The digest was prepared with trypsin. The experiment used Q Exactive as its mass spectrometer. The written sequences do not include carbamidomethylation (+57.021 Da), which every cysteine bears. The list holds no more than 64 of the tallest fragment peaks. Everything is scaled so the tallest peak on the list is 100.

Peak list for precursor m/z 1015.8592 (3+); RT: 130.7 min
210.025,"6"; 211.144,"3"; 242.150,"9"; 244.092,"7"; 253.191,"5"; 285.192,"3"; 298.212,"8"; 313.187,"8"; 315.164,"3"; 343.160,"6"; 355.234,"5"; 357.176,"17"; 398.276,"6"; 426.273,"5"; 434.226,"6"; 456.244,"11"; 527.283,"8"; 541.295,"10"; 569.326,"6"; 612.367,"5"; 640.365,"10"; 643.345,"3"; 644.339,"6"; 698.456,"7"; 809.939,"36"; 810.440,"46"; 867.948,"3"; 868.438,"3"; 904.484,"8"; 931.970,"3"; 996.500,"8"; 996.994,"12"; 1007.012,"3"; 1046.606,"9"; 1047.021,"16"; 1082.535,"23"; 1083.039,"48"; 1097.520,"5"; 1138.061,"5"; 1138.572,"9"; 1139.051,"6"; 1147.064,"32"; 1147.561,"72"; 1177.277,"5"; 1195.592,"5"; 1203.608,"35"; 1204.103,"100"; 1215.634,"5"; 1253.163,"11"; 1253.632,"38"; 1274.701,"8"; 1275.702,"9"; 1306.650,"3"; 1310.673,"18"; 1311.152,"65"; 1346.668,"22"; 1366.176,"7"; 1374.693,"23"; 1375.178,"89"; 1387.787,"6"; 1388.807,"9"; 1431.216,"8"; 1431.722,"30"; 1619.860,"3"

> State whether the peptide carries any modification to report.
Modifications to report: none.

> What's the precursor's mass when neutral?
It comes to 3044.556 Da, via (m/z − 1.00728) × 3.

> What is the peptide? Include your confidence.
ALLGADVLEATEEDWRTEYNAPILSIR (prob. 0.99)

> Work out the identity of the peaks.
int LGA 242.150, int GAD 244.092, b3 298.212, int GADV 343.160, b4 355.234, int LGAD 357.176, a5 398.276, b5 426.273, b6 541.295, b7 640.365, y6 698.456, y13++ 809.939, y13++ M+1 810.440, y15++ 931.970, y16++ 996.500, y16++ M+1 996.994, y9 1046.606, y17++ 1047.021, y18++ 1082.535, y18++ M+1 1083.039, y19-H2O++ 1138.061, y19-H2O++ M+1 1138.572, b20++ 1139.051, y19++ 1147.064, y19++ M+1 1147.561, y20++ 1203.608, y22++ 1310.673, y24-NH3++ 1366.176, y24++ 1374.693, y25++ 1431.216

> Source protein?
Gamma-glutamyl phosphate reductase (proA, Q9HX20), residues 299 to 325.

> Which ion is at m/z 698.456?
At m/z 698.456: y6, corresponding to the last 6 residues (PILSIR), charge 1+.

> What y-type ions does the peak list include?
y6, y9, y13, y15, y16, y17, y18, y19, y20, y22, y24 and y25.